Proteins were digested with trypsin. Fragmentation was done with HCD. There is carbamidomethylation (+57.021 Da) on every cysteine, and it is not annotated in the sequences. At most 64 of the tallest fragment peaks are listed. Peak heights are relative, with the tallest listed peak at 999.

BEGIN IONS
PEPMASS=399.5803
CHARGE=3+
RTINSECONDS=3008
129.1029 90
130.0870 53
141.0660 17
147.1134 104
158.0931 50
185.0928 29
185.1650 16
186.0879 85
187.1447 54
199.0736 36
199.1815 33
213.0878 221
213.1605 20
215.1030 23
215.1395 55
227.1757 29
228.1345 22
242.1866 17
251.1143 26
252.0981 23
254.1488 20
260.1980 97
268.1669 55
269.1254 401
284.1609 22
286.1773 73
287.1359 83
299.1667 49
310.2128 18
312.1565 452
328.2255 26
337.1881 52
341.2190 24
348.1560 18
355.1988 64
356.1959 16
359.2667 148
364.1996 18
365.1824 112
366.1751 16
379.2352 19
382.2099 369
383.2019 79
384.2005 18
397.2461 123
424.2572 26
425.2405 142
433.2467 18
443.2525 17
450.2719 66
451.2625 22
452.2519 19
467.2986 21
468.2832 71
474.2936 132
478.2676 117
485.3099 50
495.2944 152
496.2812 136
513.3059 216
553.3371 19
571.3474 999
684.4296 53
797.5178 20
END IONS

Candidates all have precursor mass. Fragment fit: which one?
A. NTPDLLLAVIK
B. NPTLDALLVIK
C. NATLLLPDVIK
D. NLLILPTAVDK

C, i.e. NATLLLPDVIK. Matched b and y ion counts: 3 for A, 3 for B, 11 for C and 4 for D.

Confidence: firm
What each peak is: y1-H2O (129.10); y1-NH3 (130.09); y1 (147.11); a2 (158.09); internal PD-CO (185.09); internal VI-CO (185.17); b2 (186.09); internal TL-CO (187.14); internal LL-CO (199.18); internal PD (213.09); internal VI (213.16); internal DV (215.10); internal TL (215.14); internal LL (227.18); y2-H2O (242.19); y2 (260.20); b3-H2O (269.13); y5++ (286.18); b3 (287.14); internal TLL-H2O (310.21); internal PDV (312.16); internal TLL (328.23); y3 (359.27); b4-H2O (382.21); internal LPDV (425.24); y4 (474.29); a5 (485.31); b5-H2O (495.29); b5-NH3 (496.28); b5 (513.31); y5-H2O (553.34); y5 (571.35); y6 (684.43); y7 (797.52)